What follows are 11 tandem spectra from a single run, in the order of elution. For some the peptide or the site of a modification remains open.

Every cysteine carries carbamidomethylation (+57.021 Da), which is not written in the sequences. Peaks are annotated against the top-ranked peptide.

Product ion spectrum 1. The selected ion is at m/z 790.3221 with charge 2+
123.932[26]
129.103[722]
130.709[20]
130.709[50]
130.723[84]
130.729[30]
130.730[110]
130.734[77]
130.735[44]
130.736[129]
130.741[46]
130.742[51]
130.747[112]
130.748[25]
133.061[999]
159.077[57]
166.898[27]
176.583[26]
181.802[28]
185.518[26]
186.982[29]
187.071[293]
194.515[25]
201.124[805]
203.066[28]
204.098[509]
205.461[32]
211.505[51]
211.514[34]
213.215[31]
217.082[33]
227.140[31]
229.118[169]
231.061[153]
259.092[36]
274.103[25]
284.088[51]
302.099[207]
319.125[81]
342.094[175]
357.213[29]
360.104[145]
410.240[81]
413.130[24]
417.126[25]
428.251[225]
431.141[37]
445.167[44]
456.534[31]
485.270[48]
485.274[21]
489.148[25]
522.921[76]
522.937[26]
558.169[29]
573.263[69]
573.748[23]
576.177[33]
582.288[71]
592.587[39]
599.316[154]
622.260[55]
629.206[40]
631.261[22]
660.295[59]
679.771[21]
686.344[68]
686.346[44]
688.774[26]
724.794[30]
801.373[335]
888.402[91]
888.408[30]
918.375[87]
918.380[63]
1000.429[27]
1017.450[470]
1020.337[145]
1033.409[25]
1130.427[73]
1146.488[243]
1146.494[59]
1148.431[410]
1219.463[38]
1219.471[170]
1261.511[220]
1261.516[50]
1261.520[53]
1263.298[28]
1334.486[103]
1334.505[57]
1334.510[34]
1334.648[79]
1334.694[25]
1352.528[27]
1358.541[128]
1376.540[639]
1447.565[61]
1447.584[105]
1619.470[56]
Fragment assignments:
133.06: y1+
204.10: y2+
319.13: y3+
229.12: b2+
357.21: b3+
428.25: b4+
485.27: b5+
599.32: b6+
686.35: b7+
801.37: b8+
888.41: b9+
1017.45: b10+
1146.49: b11+
573.75: b11++
1261.52: b12+
631.26: b12++
1376.54: b13+
688.77: b13++
1447.58: b14+
187.07: y2-NH3+
302.10: y3-NH3+
417.13: y4-NH3+
1334.51: y13-NH3+
410.24: b4-H2O+
582.29: b6-NH3+
1000.43: b10-NH3+
622.26: b12-H2O++
1358.54: b13-H2O+
679.77: b13-H2O++
201.12: a2+
203.07: internal-SD
217.08: internal-SE
231.06: internal-DD
259.09: internal-EE
342.09: internal-EDD-H2O
360.10: internal-EDD
431.14: internal-EDDA
489.15: internal-EEDD
Best candidate: DIKAGNSDSEEDDAN
Probability: 99%
Could also be: -
Modified residues: none; Chemical formula: C60H94N18O32; Calculated mass: 1578.6282 Da; Share of listed intensity explained: 58%

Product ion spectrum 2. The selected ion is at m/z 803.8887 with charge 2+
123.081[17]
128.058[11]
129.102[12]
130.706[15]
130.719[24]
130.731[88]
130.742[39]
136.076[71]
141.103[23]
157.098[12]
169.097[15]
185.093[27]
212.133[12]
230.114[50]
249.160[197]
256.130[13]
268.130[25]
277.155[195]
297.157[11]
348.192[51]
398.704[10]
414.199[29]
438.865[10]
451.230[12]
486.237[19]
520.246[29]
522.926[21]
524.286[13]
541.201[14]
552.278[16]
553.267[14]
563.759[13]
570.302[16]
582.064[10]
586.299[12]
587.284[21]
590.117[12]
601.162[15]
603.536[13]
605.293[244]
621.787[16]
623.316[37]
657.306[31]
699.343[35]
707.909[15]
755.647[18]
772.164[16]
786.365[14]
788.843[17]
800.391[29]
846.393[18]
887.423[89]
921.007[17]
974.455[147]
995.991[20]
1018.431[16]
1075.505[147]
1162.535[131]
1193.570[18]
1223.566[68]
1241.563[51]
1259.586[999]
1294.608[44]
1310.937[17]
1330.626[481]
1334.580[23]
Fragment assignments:
230.11: y2+
414.20: y4+
570.30: y5+
699.34: y6+
800.39: y7+
887.42: y8+
974.46: y9+
1075.51: y10+
1162.54: y11+
1259.59: y12+
1330.63: y13+
277.16: b2+
348.19: b3+
621.79: y12-NH3++
657.31: y13-NH3++
249.16: a2+
141.10: internal-AP-CO
157.10: internal-PS-CO
169.10: internal-AP
185.09: internal-PS
256.13: internal-APS
136.08: Imm-Y
Best candidate: YIAPSTSSTERPSPN
Probability: 99%
Could also be: -
Modified residues: none; Chemical formula: C68H107N19O26; Calculated mass: 1605.7635 Da; Share of listed intensity explained: 71%; Taxon: Homo sapiens

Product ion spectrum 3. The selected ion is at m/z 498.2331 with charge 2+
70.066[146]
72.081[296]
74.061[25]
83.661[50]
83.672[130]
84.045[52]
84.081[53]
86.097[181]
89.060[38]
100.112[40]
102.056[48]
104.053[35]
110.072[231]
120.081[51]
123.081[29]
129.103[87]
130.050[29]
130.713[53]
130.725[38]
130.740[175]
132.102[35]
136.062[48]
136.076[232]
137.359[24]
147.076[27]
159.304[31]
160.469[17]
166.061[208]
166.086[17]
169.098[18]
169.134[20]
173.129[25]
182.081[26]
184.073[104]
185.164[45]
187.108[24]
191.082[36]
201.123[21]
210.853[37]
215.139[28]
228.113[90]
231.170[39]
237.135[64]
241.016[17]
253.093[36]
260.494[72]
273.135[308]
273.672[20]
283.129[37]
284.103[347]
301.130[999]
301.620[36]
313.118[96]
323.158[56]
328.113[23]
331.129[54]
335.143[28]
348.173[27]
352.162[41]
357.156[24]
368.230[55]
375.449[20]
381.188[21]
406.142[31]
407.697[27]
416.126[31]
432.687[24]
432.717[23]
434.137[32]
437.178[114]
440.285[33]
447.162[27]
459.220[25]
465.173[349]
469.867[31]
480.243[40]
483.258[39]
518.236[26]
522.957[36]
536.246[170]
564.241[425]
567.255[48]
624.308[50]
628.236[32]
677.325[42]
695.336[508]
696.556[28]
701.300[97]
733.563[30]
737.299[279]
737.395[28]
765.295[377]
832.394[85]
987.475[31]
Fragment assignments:
132.10: y1+
231.17: y2+
368.23: y3+
483.26: y4+
695.34: y6+
348.17: y6++
832.39: y7+
301.13: b2+
628.24: b5+
765.30: b6+
432.69: b7++
677.33: y6-H2O+
407.70: y7-H2O++
273.14: a2+
737.30: a6+
237.14: internal-HV
253.09: internal-DH
328.11: internal-PDD
352.16: internal-DHV
465.17: internal-HPDD
564.24: internal-PDDHV
70.07: Imm-P
72.08: Imm-V
86.10: Imm-L/I
110.07: Imm-H
136.08: Imm-Y
Best candidate: YHPDDHVL
Probability: 99%
Could also be: -
Modified residues: none; Chemical formula: C45H62N12O14; Calculated mass: 994.4508 Da; Share of listed intensity explained: 58%; Taxon: Homo sapiens

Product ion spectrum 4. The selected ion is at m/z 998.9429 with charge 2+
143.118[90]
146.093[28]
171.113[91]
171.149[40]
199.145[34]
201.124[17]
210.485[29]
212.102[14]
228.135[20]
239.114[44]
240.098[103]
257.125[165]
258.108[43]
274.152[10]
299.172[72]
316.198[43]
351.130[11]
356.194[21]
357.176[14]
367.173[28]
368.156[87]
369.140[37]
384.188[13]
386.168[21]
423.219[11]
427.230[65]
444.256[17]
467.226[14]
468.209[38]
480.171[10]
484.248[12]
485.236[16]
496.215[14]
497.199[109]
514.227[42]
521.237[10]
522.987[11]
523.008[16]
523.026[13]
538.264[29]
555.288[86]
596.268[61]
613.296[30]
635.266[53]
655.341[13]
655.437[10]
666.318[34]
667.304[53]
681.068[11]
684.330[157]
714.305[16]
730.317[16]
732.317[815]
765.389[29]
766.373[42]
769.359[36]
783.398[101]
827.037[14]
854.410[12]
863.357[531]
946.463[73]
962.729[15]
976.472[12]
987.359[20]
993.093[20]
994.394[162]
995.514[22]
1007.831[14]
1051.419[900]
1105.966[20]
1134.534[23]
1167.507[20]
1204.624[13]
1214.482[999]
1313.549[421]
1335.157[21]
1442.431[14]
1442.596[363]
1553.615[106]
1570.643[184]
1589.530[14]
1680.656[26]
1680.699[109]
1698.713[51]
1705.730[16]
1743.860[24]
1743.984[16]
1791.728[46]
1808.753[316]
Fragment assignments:
635.27: y5+
732.32: y6+
863.36: y7+
994.39: y8+
1051.42: y9+
1214.48: y10+
1313.55: y11+
1442.60: y12+
1570.64: y13+
1698.71: y14+
171.11: b2+
299.17: b3+
427.23: b4+
555.29: b5+
684.33: b6+
783.40: b7+
946.46: b8+
1134.53: b10+
714.31: y6-H2O+
1553.62: y13-NH3+
1680.70: y14-H2O+
1808.75: y15-H2O+
538.26: b5-NH3+
666.32: b6-H2O+
667.30: b6-NH3+
765.39: b7-H2O+
766.37: b7-NH3+
143.12: a2+
228.14: internal-VQ
240.10: internal-QE-H2O
257.13: internal-QQ
258.11: internal-QE
356.19: internal-VQQ
357.18: internal-QEV
368.16: internal-QQE-H2O
386.17: internal-QQE
485.24: internal-QQEV
514.23: internal-QQQE
Best candidate: AVQQQEVYGMMPRDETD
Probability: 99%
Could also be: -
Modified residues: none; Chemical formula: C82H129N23O31S2; Calculated mass: 1995.8666 Da; Share of listed intensity explained: 85%; Taxon: Homo sapiens

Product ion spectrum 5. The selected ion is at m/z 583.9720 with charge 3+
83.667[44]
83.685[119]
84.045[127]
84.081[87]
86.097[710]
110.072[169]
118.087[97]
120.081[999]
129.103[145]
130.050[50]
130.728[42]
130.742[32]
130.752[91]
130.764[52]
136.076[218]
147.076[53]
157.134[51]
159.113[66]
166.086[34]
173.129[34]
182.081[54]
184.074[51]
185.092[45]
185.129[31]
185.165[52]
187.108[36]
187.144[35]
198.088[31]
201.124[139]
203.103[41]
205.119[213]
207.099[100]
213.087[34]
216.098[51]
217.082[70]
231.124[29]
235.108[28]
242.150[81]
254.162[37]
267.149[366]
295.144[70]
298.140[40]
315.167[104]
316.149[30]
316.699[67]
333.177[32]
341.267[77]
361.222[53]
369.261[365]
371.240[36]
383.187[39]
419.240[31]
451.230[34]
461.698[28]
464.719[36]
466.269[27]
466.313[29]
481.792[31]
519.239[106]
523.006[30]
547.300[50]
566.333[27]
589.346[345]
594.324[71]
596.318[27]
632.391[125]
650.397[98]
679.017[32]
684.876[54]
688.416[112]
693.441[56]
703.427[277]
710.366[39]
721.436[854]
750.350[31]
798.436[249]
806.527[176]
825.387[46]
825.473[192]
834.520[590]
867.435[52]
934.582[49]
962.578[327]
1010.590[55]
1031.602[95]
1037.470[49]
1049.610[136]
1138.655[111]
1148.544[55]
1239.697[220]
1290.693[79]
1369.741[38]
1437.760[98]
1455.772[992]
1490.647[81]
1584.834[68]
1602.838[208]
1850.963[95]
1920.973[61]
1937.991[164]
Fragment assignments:
166.09: y1+
589.35: y5+
688.42: y6+
825.47: y7+
1010.59: y9+
1138.66: y11+
1239.70: y12+
684.88: y13++
1455.77: y14+
1602.84: y15+
295.14: b2+
1584.83: b15+
1437.76: y14-H2O+
267.15: a2+
84.05: Imm-E-H2O
84.08: Imm-K-NH3
110.07: Imm-H
120.08: Imm-F
Best candidate: FFSETGAGKHVPRAVF
Probability: 99%
Could also be: -
Modified residues: none; Chemical formula: C82H120N22O21; Calculated mass: 1748.8998 Da; Share of listed intensity explained: 34%

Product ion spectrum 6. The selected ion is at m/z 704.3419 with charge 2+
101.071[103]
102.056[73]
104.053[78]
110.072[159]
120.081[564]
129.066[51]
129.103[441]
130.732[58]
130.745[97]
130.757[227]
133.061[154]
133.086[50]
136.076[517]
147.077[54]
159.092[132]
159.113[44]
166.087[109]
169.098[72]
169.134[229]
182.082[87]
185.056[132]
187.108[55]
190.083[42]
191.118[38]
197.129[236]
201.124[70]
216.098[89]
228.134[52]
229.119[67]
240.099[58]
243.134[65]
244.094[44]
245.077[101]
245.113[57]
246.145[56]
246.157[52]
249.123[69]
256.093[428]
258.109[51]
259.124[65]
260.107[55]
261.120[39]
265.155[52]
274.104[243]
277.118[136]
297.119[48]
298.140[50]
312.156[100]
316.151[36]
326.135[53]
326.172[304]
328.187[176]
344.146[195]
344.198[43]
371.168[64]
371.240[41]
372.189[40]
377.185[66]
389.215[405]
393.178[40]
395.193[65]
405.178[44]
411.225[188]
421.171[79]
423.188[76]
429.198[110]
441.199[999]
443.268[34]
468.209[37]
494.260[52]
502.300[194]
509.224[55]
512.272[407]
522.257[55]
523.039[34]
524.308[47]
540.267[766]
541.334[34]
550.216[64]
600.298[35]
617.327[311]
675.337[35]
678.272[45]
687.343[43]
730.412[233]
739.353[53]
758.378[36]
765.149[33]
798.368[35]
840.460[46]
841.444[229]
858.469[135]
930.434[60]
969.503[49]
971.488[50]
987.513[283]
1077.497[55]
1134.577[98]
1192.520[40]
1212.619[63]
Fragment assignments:
133.06: y1+
190.08: y2+
261.12: y3+
389.22: y4+
502.30: y5+
617.33: y6+
730.41: y7+
858.47: y8+
987.51: y9+
494.26: y9++
1134.58: y10+
274.10: b3+
421.17: b4+
550.22: b5+
678.27: b6+
244.09: y3-NH3+
372.19: y4-NH3+
600.30: y6-NH3+
840.46: y8-H2O+
841.44: y8-NH3+
969.50: y9-H2O+
185.06: b2-H2O+
256.09: b3-H2O+
393.18: a4+
405.18: internal-FEQ
101.07: Imm-Q
102.06: Imm-E
120.08: Imm-F
Best candidate: DSAFEQLDIKAGN
Probability: 99%
Could also be: -
Modified residues: none; Chemical formula: C60H94N16O23; Calculated mass: 1406.6678 Da; Share of listed intensity explained: 33%

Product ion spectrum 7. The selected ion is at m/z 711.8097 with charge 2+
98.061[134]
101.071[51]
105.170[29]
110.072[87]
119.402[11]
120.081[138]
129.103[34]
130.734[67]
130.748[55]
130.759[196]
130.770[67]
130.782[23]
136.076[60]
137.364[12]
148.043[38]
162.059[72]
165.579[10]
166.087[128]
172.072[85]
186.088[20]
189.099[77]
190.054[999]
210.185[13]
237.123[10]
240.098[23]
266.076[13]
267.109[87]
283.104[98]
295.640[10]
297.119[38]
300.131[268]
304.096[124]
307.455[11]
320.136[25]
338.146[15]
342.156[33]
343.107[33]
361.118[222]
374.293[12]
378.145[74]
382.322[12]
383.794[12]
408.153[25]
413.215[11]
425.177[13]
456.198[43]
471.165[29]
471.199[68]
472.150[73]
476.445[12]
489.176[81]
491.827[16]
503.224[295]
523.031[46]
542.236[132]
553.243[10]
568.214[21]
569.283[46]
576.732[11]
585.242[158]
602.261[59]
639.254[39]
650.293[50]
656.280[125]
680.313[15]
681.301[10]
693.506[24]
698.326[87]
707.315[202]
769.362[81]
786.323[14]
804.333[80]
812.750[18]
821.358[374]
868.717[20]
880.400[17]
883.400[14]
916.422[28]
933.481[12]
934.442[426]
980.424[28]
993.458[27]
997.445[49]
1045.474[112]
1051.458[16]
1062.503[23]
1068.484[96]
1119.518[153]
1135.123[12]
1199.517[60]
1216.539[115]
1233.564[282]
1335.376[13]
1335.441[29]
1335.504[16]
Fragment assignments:
166.09: y1+
237.12: y2+
503.22: y4+
650.29: y5+
707.32: y6+
821.36: y7+
934.44: y8+
1062.50: y9+
1119.52: y10+
1233.56: y11+
190.05: b1+
304.10: b2+
361.12: b3+
489.18: b4+
602.26: b5+
804.33: y7-NH3+
1045.47: y9-NH3+
1216.54: y11-NH3+
240.10: b2-CH4SO+
297.12: b3-CH4SO+
343.11: b3-H2O+
425.18: b4-CH4SO+
471.17: b4-H2O+
472.15: b4-NH3+
993.46: b9-CH4SO+
162.06: a1+
172.07: internal-NG
186.09: internal-GQ
267.11: internal-HE
300.13: internal-NGQ
320.14: internal-HEA-H2O
338.15: internal-HEA
342.16: internal-GFH
413.22: internal-NGQL
456.20: internal-NGFH
471.20: internal-GFHE
101.07: Imm-Q
110.07: Imm-H
120.08: Imm-F
Best candidate: [Acetyl]-M[Oxidation]NGQLNGFHEAF
Probability: 99%
Could also be: -
Modified residues: acetylation on the N-terminus and oxidation on M1; Chemical formula: C62H87N17O20S; Calculated mass: 1421.6034 Da; Share of listed intensity explained: 68%; Taxon: Homo sapiens

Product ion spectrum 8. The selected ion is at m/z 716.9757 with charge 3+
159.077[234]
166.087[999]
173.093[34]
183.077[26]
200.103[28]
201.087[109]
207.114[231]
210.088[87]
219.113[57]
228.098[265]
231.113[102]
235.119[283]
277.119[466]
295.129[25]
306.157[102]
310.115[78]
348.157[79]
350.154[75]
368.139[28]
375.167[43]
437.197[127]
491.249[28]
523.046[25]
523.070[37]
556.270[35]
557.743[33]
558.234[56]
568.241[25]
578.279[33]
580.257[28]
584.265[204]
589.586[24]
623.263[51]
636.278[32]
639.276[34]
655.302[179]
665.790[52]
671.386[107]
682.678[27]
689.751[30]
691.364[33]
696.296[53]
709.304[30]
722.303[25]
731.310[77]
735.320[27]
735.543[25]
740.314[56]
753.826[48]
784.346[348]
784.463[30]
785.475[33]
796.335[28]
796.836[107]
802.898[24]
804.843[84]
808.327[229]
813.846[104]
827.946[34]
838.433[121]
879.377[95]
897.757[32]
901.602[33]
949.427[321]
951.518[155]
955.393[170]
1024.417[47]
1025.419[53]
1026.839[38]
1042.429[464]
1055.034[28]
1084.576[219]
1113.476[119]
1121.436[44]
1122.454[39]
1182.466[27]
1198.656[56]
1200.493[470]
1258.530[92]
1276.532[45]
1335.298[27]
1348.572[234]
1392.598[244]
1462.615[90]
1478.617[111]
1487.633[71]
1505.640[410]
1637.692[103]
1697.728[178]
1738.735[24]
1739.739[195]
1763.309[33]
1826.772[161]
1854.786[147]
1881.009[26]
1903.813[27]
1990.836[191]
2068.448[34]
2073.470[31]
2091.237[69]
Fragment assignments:
166.09: y1+
295.13: y2+
949.43: y8+
1258.53: y11+
753.83: y13++
1903.81: y16+
1990.84: y17+
159.08: b2+
1200.49: b11+
1505.64: b14+
1854.79: b17+
277.12: y2-H2O+
348.16: y3-H2O+
1738.74: y15-H2O+
228.10: b3-H2O+
375.17: b4-H2O+
1487.63: b14-H2O+
306.16: internal-PHA
310.12: internal-HGD
350.15: internal-AMF
437.20: internal-PHAM
584.27: internal-PHAMF
655.30: internal-PHAMFA
Best candidate: GTSFSYTFHGDPHAMFAEF
Probability: 90%
Could also be: -
Modified residues: none; Chemical formula: C100H129N23O29S; Calculated mass: 2147.9047 Da; Share of listed intensity explained: 43%; Taxon: Homo sapiens
Probably co-isolated: RQATTIIADNIIFLSDQTK, 3+, precursor 716.73. Ions: y4+ 491.25, y5+ 578.28, b6+ 671.39, y6+ 691.36, b7+ 784.46, y7+ 838.43, y8+ 951.52, b10+ 1084.58

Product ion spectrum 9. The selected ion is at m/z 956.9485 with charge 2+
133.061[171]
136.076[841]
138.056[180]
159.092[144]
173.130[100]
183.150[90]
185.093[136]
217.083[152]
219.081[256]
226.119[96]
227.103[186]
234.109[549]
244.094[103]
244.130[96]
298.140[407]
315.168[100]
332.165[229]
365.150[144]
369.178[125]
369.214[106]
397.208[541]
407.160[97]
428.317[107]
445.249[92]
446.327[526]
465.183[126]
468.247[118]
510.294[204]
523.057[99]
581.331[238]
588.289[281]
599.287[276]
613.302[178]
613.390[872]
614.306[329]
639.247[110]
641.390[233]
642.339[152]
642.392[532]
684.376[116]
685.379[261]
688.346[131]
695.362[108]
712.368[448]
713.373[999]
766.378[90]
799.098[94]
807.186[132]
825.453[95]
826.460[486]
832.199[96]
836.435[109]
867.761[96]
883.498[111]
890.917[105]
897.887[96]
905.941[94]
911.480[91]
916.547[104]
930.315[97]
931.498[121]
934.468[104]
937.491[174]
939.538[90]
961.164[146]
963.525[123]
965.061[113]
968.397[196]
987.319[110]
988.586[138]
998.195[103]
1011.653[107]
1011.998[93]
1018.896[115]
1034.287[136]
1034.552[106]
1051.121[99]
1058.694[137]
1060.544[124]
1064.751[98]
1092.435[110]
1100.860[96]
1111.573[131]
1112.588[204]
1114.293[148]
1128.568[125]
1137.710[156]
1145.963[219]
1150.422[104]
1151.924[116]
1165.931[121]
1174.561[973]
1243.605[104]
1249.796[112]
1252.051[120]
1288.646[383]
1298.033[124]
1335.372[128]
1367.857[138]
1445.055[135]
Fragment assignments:
133.06: y1+
234.11: y2+
365.15: y3+
219.08: b2+
332.17: b3+
445.25: b4+
1174.56: b10+
890.92: b16++
217.08: y2-NH3+
Best candidate: AM[Oxidation]IIDKLEEDISSSMTN
Probability: 90%
Could also be: -
Modified residues: oxidation on M2; Chemical formula: C78H133N19O32S2; Calculated mass: 1911.8805 Da; Share of listed intensity explained: 14%; Taxon: Homo sapiens

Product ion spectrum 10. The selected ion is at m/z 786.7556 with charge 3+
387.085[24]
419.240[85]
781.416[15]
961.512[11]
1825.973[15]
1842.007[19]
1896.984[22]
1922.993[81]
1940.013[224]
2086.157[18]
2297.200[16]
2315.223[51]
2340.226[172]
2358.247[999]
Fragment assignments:
419.24: y3+
2086.16: y17+
1940.01: b16+
1922.99: b16-NH3+
961.51: b16-H2O++
2358.25: parent+
Best candidate: [Acetyl]-TERRVPFSLLRGPSWDPFR
Probability: 60%
Could also be: anything else (prob. 40%)

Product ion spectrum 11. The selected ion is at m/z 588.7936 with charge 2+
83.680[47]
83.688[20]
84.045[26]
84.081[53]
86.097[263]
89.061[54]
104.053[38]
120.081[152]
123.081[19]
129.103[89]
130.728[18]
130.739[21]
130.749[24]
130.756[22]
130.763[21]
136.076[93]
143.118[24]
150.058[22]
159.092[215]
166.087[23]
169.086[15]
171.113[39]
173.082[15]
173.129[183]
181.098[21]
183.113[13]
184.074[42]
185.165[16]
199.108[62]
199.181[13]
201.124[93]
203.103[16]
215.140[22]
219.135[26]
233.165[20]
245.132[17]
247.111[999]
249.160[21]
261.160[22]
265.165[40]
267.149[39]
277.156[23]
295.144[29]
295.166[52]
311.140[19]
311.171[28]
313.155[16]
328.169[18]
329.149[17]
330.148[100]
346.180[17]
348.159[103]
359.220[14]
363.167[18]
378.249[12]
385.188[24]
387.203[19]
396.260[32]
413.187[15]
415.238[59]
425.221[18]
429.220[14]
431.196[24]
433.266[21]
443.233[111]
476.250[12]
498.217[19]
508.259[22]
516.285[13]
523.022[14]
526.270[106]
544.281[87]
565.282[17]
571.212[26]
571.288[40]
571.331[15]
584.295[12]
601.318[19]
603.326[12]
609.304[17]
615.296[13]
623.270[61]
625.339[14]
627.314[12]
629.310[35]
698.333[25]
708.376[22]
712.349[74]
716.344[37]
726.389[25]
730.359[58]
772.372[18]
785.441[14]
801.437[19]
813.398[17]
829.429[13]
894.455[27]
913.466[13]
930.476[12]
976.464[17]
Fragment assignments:
150.06: y1+
247.11: y2+
348.16: y3+
976.46: y8+
201.12: b2+
387.20: b3+
716.34: b6+
829.43: b7+
930.48: b8+
330.15: y3-H2O+
443.23: y4-H2O+
772.37: y7-H2O+
183.11: b2-H2O+
698.33: b6-H2O+
173.13: a2+
801.44: a7+
171.11: internal-PT-CO
181.10: internal-PT-H2O
199.11: internal-PT
215.14: internal-IT
245.13: internal-MI
328.17: internal-TMI-H2O
346.18: internal-TMI
385.19: internal-WPT
544.28: internal-PTMIT
86.10: Imm-L/I
104.05: Imm-M
159.09: Imm-W
Best candidate: TVWPTMITPM
Probability: 99%
Could also be: -
Modified residues: none; Chemical formula: C54H85N11O14S2; Calculated mass: 1175.5719 Da; Share of listed intensity explained: 55%; Taxon: Homo sapiens

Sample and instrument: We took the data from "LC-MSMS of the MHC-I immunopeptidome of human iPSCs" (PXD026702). Material from Homo sapiens was analysed. The study profiles MHC class I-presented peptides of human induced pluripotent stem cells to find pluripotency-associated peptides that could serve as shared tumor-specific antigens. Three iPSC lines were analysed either untreated or after interferon gamma treatment to raise MHC-I levels, each in two technical injections. Conditions of this sample: strain: Fibro-iPSC; material: cells; treatment: untreated; extract: MHC class I immunoprecipitation (W6/32). Prep note: protease digestion skipped. Spectra from Q Exactive HF.